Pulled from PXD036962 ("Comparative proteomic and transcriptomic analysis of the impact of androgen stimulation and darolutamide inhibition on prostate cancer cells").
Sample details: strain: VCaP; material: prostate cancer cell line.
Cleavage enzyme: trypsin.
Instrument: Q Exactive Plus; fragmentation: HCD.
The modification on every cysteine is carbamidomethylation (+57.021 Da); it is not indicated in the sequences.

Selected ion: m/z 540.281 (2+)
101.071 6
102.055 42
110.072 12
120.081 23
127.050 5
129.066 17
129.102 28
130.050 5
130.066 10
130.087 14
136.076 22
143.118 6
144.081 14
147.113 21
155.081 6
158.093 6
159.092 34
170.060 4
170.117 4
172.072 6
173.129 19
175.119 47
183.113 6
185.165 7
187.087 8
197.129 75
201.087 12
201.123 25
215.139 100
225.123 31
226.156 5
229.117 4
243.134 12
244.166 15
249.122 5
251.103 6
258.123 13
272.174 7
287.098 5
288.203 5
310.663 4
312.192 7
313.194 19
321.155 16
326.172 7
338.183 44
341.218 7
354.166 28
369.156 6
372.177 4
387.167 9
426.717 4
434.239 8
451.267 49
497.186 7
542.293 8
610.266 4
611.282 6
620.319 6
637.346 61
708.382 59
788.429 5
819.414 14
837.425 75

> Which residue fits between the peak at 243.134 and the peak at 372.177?
The gap equals 129.043 and corresponds to glutamate (E), which has a residue mass of 129.043.

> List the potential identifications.
1. EIEAWIYR 99%

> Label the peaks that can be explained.
175.119 = y1 +R; 338.183 = y2 +Y; 451.267 = y3 +I; 637.346 = y4 +W; 708.382 = y5 +A; 837.425 = y6 +E; 243.134 = b2 +EI; 372.177 = b3 +E; 158.093 = y1-NH3; 321.155 = y2-NH3; 434.239 = y3-NH3; 620.319 = y4-NH3; 310.663 = y4-NH3²⁺; 819.414 = y6-H2O; 225.123 = b2-H2O; 354.166 = b3-H2O; 611.282 = b5-H2O; 102.055 = a1; 215.139 = a2; 201.087 = int. EA; 258.123 = int. AW; 369.156 = int. EAW-H2O; 387.167 = int. EAW; 136.076 = immonium Y; 159.092 = immonium W

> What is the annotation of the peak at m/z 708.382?
The ion at m/z 708.382 is y5, corresponding to the last 5 residues (AWIYR), charge 1+.

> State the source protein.
MAP kinase-activating death domain protein (MADD, Q8WXG6), residues 246 to 253.

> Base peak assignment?
Identity of m/z 215.139: a2 - the first 2 residues (EI), charge 1+, minus CO.